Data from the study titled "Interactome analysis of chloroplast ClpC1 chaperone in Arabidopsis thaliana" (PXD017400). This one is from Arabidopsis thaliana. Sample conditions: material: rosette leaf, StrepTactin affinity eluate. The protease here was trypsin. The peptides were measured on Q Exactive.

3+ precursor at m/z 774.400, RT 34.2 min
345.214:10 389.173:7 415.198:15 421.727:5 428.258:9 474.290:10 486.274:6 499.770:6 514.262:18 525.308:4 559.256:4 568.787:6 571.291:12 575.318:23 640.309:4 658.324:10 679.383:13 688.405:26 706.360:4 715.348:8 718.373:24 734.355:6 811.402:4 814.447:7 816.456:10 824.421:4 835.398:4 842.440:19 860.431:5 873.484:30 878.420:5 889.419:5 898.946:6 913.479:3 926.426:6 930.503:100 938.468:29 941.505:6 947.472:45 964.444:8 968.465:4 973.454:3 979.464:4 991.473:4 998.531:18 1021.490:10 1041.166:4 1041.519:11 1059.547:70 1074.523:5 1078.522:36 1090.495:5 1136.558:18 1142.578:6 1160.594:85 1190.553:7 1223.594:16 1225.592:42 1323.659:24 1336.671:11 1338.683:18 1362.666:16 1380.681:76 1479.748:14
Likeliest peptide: [Carbamidomethyl]-LIGSPPGYVGYTEGGQLTEAVR - about even, 55%
Neutral mass: 2320.178 Da
Assigned peaks:
345.214 10 unassigned
389.173 7 unassigned
415.198 15 internal PPGY
421.727 5 unassigned
428.258 9 b4
474.290 10 unassigned
486.274 6 unassigned
499.770 6 unassigned
514.262 18 unassigned
525.308 4 b5
559.256 4 unassigned
568.787 6 unassigned
571.291 12 internal PPGYVG
575.318 23 y5
640.309 4 unassigned
658.324 10 unassigned
679.383 13 b7
688.405 26 y6
706.360 4 unassigned
715.348 8 unassigned
718.373 24 unassigned
734.355 6 unassigned
811.402 4 unassigned
814.447 7 a8
816.456 10 y7
824.421 4 b8-H2O
835.398 4 unassigned
842.440 19 b8
860.431 5 unassigned
873.484 30 y8
878.420 5 unassigned
889.419 5 unassigned
898.946 6 y17++
913.479 3 y9-NH3
926.426 6 unassigned
930.503 100 y9
938.468 29 y18-H2O++
941.505 6 b9
947.472 45 y18++
964.444 8 unassigned
968.465 4 unassigned
973.454 3 unassigned
979.464 4 unassigned
991.473 4 unassigned
998.531 18 b10
1021.490 10 unassigned
1041.166 4 unassigned
1041.519 11 y10-H2O
1059.547 70 y10
1074.523 5 unassigned
1078.522 36 unassigned
1090.495 5 unassigned
1136.558 18 unassigned
1142.578 6 y11-H2O
1160.594 85 y11
1190.553 7 unassigned
1223.594 16 unassigned
1225.592 42 unassigned
1323.659 24 y12
1336.671 11 unassigned
1338.683 18 unassigned
1362.666 16 y13-H2O
1380.681 76 y13
1479.748 14 y14